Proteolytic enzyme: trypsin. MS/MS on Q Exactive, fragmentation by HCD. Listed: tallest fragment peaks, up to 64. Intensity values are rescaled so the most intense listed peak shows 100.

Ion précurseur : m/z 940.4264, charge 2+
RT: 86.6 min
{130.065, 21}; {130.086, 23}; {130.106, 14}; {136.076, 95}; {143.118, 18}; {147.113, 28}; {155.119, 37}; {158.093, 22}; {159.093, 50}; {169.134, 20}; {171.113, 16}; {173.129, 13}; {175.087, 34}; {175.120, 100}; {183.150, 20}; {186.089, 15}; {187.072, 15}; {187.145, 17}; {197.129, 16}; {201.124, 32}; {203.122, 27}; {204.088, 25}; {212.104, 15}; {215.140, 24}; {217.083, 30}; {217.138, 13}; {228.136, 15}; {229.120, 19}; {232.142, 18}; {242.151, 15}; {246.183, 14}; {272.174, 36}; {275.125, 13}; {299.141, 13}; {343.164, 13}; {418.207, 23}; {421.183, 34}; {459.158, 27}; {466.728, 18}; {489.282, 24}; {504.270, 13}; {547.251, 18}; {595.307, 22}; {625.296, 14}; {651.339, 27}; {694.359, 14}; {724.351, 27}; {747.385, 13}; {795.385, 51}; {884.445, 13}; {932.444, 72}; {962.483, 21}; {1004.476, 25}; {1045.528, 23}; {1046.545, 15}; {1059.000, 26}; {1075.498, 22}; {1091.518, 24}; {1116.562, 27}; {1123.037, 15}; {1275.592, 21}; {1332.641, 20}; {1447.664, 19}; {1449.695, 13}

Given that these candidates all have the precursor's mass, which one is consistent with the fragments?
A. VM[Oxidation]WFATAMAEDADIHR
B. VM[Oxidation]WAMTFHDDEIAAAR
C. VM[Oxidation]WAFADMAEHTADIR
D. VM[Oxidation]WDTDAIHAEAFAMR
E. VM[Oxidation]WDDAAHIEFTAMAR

Option D, VM[Oxidation]WDTDAIHAEAFAMR. b and y ion matches: 2 for A, 2 for B, 2 for C, 10 for D and 3 for E.

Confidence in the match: 90%
Fragment matches:
y1-NH3	158.093
imm(W)	159.093
y1	175.120
y8++	466.728
y5	595.307
y6	724.351
y7	795.385
y8	932.444
y9	1045.528
y10	1116.562
y12	1332.641
y13	1447.664